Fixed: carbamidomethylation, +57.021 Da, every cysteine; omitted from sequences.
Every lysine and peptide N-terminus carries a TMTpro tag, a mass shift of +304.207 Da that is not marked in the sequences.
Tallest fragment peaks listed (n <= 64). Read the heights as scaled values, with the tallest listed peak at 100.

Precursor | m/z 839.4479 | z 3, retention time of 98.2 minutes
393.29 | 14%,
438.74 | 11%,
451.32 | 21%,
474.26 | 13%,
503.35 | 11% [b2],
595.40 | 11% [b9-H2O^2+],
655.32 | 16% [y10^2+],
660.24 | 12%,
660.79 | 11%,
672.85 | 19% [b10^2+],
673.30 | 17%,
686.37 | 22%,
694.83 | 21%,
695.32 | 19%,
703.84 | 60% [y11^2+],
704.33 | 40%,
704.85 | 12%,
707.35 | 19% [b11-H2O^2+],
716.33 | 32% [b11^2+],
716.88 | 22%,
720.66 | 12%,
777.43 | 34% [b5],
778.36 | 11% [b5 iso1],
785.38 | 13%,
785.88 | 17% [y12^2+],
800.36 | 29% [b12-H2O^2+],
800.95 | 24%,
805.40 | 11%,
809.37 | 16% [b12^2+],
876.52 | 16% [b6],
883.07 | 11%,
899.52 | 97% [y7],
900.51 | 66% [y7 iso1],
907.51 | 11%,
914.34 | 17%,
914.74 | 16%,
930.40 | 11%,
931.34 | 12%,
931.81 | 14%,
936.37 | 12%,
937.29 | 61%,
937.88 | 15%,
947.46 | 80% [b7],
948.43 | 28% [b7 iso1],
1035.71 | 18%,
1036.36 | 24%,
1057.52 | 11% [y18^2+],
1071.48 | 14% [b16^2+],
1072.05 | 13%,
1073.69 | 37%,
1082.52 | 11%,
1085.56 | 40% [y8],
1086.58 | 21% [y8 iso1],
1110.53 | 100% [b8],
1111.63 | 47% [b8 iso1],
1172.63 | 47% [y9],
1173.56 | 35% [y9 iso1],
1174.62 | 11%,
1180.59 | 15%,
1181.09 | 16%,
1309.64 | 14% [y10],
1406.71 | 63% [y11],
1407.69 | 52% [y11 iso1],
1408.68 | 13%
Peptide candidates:
- VVGGCVAYPHSWPWQISLR: almost certain, 99%
Calculated monoisotopic mass: 2515.3119 Da; Intensity explained: 61%; Source protein: Plasminogen (PLG, P12545); Residues: 581-599; Protein's organism: Macaca mulatta; Order not fixed by the main ion series: G3-C5, P13-I16, S17-R19

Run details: In terms of species, the sample is from Macaca mulatta. Recorded for this sample: run type: fraction series; material: seminal fluid; mixed conditions: pre-THC, moderate THC, heavy THC and post-discontinuation samples plus pooled reference. The enzyme used for digestion was trypsin. Which instrument? Orbitrap Fusion. Low-resolution MS/MS; allow 0.5 m/z on fragment masses.